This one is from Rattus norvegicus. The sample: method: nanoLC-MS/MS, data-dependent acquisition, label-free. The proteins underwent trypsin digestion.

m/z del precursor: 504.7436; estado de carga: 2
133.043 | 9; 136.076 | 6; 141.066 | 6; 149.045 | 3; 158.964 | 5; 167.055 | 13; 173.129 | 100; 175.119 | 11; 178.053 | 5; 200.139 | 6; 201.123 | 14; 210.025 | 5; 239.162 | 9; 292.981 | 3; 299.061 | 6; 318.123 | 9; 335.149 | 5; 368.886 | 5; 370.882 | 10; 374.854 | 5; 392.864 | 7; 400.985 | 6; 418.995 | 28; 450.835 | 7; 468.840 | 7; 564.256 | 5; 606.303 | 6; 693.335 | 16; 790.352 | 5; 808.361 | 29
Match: SLDSTGLC(cam)R (prob. 0.99)
Chemical formula: C39H69N13O16S | Theoretical neutral mass: 1007.4706 Da | Mass error: +2.0 ppm | Intensity explained: 58% | Backbone bonds with an ion: 5 of 8 | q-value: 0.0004 | Cleavage: one end was not made by the enzyme | Residues the ladder does not order: S1-L2, T5-L7
What each peak is:
- 133.04: Imm-C(cam)
- 173.13: a2
- 175.12: y1
- 201.12: b2
- 318.12: y2-NH3
- 335.15: y2
- 606.30: y5
- 693.34: y6
- 790.35: y7-H2O
- 808.36: y7